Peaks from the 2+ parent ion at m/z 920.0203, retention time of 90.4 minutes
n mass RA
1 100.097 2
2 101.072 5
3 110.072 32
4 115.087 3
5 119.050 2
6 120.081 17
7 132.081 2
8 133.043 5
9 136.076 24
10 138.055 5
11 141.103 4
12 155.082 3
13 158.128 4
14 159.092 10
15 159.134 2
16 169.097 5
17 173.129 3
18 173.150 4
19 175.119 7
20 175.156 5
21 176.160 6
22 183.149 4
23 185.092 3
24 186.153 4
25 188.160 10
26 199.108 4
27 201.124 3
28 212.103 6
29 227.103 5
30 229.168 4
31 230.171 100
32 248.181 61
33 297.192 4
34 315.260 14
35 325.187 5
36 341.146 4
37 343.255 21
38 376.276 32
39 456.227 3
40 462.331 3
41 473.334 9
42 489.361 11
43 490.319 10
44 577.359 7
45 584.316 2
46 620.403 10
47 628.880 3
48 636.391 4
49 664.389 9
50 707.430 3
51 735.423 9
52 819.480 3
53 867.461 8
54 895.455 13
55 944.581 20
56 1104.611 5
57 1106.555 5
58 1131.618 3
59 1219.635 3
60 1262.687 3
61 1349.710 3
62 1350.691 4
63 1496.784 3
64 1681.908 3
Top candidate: (+229.16)-LFSSAC(+57.02)PGGIMLK(+229.16) (0.99)
Modified residues: a TMT 6/10/11-plex tag on the N-terminus, carbamidomethylation on C6 and a TMT 6/10/11-plex tag on K13
Molecular formula: C77[13C]8H141N17[15N]2O21S2
Calculated mass: 1838.0200 Da
Error: +3.3 ppm
Taxon: Bos taurus
Residues the ladder does not order: P7-G9
Identified fragments:
- cleaved tag, 230.171
- y1, 376.276
- b1, 343.255
- y7, 944.581
- Imm-F, 120.081
- a1, 315.260
- b6, 895.455
- y2, 489.361
- b2, 490.319
- y3, 620.403
- b5, 735.423
- b4, 664.389
- a6, 867.461
- b3, 577.359
- internal PGG, 212.103
- Imm-C(cam), 133.043
- y8, 1104.611
- b9, 1106.555
- internal PGGI, 325.187
- b11, 1350.691
- a4, 636.391
- b10, 1219.635
- a5, 707.430
- a2, 462.331
- y11, 1349.710
- y12, 1496.784
- y10, 1262.687
- internal PGGIM, 456.227

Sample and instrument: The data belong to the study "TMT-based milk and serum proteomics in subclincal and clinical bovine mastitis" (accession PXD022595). The sample comes from Bos taurus. Proteins were subjected to digestion with trypsin. Acquired on Q Exactive.